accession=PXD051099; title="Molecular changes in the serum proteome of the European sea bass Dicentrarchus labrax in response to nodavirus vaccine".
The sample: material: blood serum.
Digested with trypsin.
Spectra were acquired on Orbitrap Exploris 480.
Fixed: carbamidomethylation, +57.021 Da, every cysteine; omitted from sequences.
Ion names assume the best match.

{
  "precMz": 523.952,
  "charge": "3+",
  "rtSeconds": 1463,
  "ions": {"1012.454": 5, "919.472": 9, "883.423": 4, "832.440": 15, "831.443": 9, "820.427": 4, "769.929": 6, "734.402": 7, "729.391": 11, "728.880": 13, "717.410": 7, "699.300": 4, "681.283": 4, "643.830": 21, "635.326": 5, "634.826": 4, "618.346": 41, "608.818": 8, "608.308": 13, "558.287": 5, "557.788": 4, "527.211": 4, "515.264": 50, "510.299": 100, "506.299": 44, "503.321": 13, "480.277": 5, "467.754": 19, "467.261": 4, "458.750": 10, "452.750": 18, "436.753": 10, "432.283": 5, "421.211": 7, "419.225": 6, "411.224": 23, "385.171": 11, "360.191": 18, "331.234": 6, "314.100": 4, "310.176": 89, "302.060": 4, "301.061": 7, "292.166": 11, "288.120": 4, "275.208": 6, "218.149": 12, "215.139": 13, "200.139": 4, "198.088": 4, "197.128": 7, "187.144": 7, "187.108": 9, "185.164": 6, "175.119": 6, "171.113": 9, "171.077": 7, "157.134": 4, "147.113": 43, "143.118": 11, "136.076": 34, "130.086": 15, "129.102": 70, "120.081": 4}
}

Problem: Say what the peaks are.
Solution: 147.113 is y1, 275.208 is y2, 557.788 is y9++, 608.308 is y10++, 643.830 is y11++, 728.880 is y13++, 171.113 is b2, 129.102 is y1-H2O, 130.086 is y1-NH3, 634.826 is y11-H2O++, 143.118 is a2, 558.287 is y9++ M+1, 635.326 is y11-H2O++ M+1

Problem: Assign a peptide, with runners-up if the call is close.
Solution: LGIATSENHCLVKK
Confidence: 0.99
Probably co-isolated: QSDVDATLAK, charge 2, m/z 524.27; its peaks: 218.149 is y2, 331.234 is y3, 432.283 is y4, 503.321 is y5, 618.346 is y6, 717.410 is y7, 832.440 is y8, 919.472 is y9